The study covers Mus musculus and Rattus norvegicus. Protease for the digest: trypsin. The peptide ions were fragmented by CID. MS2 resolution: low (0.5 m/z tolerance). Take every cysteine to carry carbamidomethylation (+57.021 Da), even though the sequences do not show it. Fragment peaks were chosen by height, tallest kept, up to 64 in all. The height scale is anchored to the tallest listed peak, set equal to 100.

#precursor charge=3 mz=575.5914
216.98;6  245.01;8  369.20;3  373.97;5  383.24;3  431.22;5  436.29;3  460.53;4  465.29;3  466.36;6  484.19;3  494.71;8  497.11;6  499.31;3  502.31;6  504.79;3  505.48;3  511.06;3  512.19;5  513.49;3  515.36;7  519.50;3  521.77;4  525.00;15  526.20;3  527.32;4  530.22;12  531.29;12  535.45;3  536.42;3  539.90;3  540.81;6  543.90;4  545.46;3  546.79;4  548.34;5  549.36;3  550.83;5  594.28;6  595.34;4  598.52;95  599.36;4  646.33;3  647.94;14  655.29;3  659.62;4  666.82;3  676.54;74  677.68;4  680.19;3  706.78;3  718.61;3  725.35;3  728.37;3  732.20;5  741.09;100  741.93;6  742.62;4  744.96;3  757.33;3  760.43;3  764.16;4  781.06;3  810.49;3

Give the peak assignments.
{"245.01": "b2", "431.22": "b4", "436.29": "y3", "494.71": "y12+++", "525.00": "y8++", "530.22": "b5", "531.29": "y13-H2O+++", "598.52": "y9++", "647.94": "y10++", "676.54": "y11++", "741.09": "y12++"}

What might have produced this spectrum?
1) DEEGVFENNRVTCR	very strong, 99%

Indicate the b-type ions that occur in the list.
b2, b4 and b5.

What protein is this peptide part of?
DOMON domain-containing protein FRRS1L (Frrs1l, B1AXV0, Mus musculus), residues 192 to 205; it is shared, with other genes numbering 2.

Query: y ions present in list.
y3, y8, y9, y10, y11 and y12.